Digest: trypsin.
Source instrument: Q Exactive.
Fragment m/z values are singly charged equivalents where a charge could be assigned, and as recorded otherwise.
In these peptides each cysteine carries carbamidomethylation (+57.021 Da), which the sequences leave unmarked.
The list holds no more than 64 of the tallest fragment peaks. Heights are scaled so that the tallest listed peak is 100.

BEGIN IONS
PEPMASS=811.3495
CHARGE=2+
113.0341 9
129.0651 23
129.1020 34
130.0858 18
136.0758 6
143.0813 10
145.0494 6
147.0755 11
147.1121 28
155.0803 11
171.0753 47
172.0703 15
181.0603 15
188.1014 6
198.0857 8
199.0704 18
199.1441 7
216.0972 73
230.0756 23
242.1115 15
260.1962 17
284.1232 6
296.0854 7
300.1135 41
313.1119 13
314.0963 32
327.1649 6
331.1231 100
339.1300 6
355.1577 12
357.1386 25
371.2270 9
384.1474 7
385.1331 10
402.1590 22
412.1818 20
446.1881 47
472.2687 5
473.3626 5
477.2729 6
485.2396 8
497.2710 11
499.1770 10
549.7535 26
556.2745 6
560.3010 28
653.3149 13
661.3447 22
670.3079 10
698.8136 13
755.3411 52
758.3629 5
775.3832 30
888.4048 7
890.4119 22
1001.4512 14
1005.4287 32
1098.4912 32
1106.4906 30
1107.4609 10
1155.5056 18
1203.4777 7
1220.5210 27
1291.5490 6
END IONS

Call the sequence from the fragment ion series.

The precursor is at m/z 811.3495, its charge is 2+, and its neutral mass is 1620.684 Da.

y series (read from the C-terminus; start 19.018, water plus a proton):
y1 147.1121: +128.0943 = K
y2 260.1962: +113.0841 = L/I
y? 560.3010: +300.1048 = a gap (could be H + Y, or N + W, in either order)
y? 661.3447: +101.0437 = T
y? 775.3832: +114.0385 = N
y? 890.4119: +115.0287 = D
y? 1005.4287: +115.0168 = D
y? 1106.4906: +101.0619 = T
y? 1220.5210: +114.0304 = N
y? 1291.5490: +71.0280 = A
Final y -> MH+: 330.14 = a gap, left open

Reading the b ions from the N-terminus, with a proton (1.007) as the start:
b2 216.0972: +215.0899 = a gap (could be N + T, or Q + S, in either order)
b3 331.1231: +115.0259 = D
b4 402.1590: +71.0359 = A

Combined: {215.0899}DANTDDNT{300.1048}LK. These steps give only the mass of each gap. I and L are not distinguished.

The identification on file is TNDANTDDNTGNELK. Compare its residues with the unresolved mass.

215.0899 = TN (calculated 215.091)
300.1048 = GNE (calculated 300.107)
Calculated mass 1620.686 Da; observed 1620.684 Da.

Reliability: confident, 99%
Identified fragments: 129.1020 (y1-H2O), 130.0858 (y1-NH3), 147.1121 (y1), 172.0703 (GN internal), 188.1014 (a2), 198.0857 (b2-H2O), 199.0704 (b2-NH3), 216.0972 (b2), 230.0756 (ND internal), 260.1962 (y2), 313.1119 (b3-H2O), 314.0963 (b3-NH3), 331.1231 (b3), 371.2270 (y3-H2O), 384.1474 (b4-H2O), 385.1331 (b4-NH3), 402.1590 (b4), 499.1770 (b5-NH3), 560.3010 (y5), 661.3447 (y6), 758.3629 (y7-NH3), 775.3832 (y7), 890.4119 (y8), 1005.4287 (y9), 1106.4906 (y10), 1220.5210 (y11), 1291.5490 (y12)